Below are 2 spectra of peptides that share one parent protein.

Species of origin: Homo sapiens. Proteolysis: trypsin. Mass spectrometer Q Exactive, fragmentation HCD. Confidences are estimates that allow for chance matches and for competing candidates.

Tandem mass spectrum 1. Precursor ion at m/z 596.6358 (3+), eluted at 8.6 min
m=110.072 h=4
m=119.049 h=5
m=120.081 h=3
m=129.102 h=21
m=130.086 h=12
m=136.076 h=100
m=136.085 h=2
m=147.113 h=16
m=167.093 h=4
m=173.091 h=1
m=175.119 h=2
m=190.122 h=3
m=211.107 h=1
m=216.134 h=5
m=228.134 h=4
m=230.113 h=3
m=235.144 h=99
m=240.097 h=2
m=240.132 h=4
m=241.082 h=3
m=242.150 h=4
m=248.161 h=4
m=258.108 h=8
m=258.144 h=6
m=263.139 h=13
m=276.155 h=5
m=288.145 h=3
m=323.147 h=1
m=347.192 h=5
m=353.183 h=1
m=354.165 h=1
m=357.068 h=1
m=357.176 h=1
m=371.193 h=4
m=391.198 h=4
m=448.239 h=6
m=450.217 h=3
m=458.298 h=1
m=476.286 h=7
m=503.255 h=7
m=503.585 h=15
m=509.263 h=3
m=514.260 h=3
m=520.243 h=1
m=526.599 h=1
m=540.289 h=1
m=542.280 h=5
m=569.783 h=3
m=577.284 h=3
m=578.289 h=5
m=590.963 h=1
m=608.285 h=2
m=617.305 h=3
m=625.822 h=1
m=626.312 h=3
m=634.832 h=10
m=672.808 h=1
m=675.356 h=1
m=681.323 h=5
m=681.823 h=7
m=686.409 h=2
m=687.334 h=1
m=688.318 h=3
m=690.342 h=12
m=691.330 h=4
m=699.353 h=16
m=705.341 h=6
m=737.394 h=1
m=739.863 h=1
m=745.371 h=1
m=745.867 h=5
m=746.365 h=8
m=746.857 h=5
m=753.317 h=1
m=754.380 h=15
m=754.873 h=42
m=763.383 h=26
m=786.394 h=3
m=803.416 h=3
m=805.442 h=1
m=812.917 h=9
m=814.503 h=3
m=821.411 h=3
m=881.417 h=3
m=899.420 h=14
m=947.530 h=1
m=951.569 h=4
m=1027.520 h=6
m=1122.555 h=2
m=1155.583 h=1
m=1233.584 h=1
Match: YVQELQKH[Carbamidomethyl]QETAEK
Match confidence: strong
Annotation: 110.072 is H immonium, 129.102 is y1-H2O, 130.086 is y1-NH3, 136.076 is Y immonium, 147.113 is y1, 173.091 is internal TA, 228.134 is internal VQ, 230.113 is internal QE-CO, 235.144 is a2, 240.097 is internal QE-H2O, 242.150 is internal LQ, 258.108 is internal QE, 258.144 is y2-H2O, 263.139 is b2, 276.155 is y2, 323.147 is internal H[Carbamidomethyl]Q, 347.192 is y3, 353.183 is internal QEL-H2O, 357.176 is internal VQE, 371.193 is internal QEL, 391.198 is b3, 448.239 is y4, 450.217 is y7++, 514.260 is y8++, 520.243 is b4, 542.280 is b8++, 569.783 is y9-NH3++, 577.284 is y5, 578.289 is y9++, 590.963 is prec-NH3+++, 625.822 is y10-H2O++, 626.312 is y10-NH3++, 634.832 is y10++, 687.334 is y6-H2O, 688.318 is y6-NH3, 690.342 is y11-H2O++, 699.353 is y11++, 705.341 is y6, 754.380 is y12-H2O++, 754.873 is y12-NH3++, 763.383 is y12++, 812.917 is y13++, 881.417 is y7-H2O, 899.420 is y7, 1027.520 is y8, 1155.583 is y9

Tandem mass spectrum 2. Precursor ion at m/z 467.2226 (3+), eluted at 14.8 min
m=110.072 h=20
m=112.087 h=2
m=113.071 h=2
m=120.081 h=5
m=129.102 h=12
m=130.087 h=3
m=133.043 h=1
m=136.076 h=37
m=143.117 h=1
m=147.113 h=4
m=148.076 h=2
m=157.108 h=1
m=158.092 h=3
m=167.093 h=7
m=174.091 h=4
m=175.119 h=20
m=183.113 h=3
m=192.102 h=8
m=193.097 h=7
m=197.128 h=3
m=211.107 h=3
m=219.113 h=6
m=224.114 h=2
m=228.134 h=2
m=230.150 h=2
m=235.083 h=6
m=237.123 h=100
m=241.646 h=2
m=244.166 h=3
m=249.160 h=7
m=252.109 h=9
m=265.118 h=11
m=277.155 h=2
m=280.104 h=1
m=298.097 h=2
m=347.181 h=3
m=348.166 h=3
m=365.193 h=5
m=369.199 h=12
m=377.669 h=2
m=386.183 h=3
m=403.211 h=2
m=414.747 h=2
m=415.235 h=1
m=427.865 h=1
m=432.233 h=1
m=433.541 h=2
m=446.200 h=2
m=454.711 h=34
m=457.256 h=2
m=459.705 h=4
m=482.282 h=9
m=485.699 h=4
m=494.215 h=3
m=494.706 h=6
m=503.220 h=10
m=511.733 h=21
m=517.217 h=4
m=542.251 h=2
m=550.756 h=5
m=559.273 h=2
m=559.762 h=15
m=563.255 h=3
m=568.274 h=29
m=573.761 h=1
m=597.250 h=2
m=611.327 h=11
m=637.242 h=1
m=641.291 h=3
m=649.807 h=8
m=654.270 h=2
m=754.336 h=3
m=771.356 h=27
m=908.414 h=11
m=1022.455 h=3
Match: TYLNHC[Carbamidomethyl]ELH[Carbamidomethyl]R
Match confidence: strong
Annotation: 110.072 is H immonium, 112.087 is R-NH3 immonium, 133.043 is C(cam) immonium, 136.076 is Y immonium, 157.108 is y1-H2O, 158.092 is y1-NH3, 175.119 is y1, 224.114 is internal NH-CO, 228.134 is internal LN, 237.123 is a2, 241.646 is y3++, 249.160 is internal YL-CO, 252.109 is internal NH, 265.118 is b2, 277.155 is internal YL, 298.097 is internal HC[Carbamidomethyl], 365.193 is internal LNH, 369.199 is y2, 377.669 is y5-NH3++, 386.183 is y5++, 433.541 is y9+++, 446.200 is y6-NH3++, 454.711 is y6++, 482.282 is y3, 503.220 is y7-NH3++, 511.733 is y7++, 559.273 is y8-H2O++, 559.762 is y8-NH3++, 568.274 is y8++, 611.327 is y4, 641.291 is y9-NH3++, 649.807 is y9++, 754.336 is y5-NH3, 771.356 is y5, 908.414 is y6, 1022.455 is y7

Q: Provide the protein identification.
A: Follistatin-related protein 1 (FSTL1, Q12841).

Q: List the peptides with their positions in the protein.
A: TYLNHCELHR (72-81), YVQELQKHQETAEK (286-299).

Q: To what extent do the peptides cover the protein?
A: The protein has 308 residues and they cover 24 of them (8%).